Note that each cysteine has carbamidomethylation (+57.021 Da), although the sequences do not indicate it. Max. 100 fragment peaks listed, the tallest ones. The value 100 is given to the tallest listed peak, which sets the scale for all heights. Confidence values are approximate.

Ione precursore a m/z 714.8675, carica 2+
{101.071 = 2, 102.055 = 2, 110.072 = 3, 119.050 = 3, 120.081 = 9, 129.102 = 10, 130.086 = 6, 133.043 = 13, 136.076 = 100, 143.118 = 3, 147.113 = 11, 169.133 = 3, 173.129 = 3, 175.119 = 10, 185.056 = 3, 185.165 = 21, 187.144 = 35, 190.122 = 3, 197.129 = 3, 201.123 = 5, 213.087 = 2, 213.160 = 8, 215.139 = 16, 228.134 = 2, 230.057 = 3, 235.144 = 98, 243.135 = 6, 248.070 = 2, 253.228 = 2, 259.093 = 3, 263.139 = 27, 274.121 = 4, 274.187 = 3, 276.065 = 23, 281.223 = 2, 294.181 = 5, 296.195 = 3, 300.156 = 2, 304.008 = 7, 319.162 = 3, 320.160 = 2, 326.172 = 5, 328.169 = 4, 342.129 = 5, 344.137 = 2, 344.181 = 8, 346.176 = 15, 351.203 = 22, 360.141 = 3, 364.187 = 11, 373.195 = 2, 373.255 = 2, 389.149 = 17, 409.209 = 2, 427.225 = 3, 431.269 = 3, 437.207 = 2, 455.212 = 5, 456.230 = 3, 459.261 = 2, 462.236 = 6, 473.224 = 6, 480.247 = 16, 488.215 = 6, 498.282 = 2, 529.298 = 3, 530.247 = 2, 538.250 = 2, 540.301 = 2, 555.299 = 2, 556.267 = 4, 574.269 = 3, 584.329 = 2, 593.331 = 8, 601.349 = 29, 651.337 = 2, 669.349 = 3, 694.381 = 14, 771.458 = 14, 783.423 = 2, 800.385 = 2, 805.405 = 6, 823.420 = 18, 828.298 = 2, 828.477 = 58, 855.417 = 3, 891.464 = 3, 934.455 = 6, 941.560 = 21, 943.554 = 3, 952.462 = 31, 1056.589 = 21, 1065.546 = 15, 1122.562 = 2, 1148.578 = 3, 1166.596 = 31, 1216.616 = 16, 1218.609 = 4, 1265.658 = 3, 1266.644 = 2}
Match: YVTLEETLEGFK (confidence 0.99)
Modifications: none
Molecular formula: C66H101N13O22
Mass error: +1.4 ppm
Matched intensity: 59%
Bonds covered: 11 of 11
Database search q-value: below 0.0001
From protein: ATP synthase subunit beta (atpD, A0AAI8QH18)
Protein positions: 421-432
Taxon: Helicobacter cinaedi
Residues whose order the peaks leave open: none
Assignments:
- imm E, 102.055
- imm F, 120.081
- y1-H2O, 129.102
- y1-NH3, 130.086
- imm Y, 136.076
- y1, 147.113
- VT-CO internal, 173.129
- TL-CO internal, 187.144
- TL-H2O internal, 197.129
- VT internal, 201.123
- TL internal, 215.139
- a2, 235.144
- LE internal, 243.135
- EE internal, 259.093
- b2, 263.139
- y2, 294.181
- LEG internal, 300.156
- TLE-H2O internal, 326.172
- EET-H2O internal, 342.129
- TLE internal, 344.181
- b3-H2O, 346.176
- y3, 351.203
- EET internal, 360.141
- b3, 364.187
- b4-H2O, 459.261
- y4-H2O, 462.236
- TLEE internal, 473.224
- y4, 480.247
- y5, 593.331
- y6, 694.381
- y7-H2O, 805.405
- y7, 823.420
- y8-H2O, 934.455
- y8, 952.462
- y9, 1065.546
- y10-H2O, 1148.578
- y10, 1166.596
- y11, 1265.658
Another precursor seems to contribute: VLCDLGGLPMVVR, charge 2, m/z 714.89; its peaks: y1 175.119, b2 213.160, y2 274.187, y3 373.255, b4 488.215, y5 601.349, y7 771.458, y8 828.477, y9 941.560, y10 1056.589, y11 1216.616

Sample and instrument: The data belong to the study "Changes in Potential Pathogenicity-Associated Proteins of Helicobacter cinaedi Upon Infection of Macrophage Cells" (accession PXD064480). Source organism: Helicobacter cinaedi CCUG 18818 = ATCC BAA-847. Experimental condition: strain: ATCC BAA-847. Proteins were digested with trypsin. Instrument of acquisition: Q Exactive HF.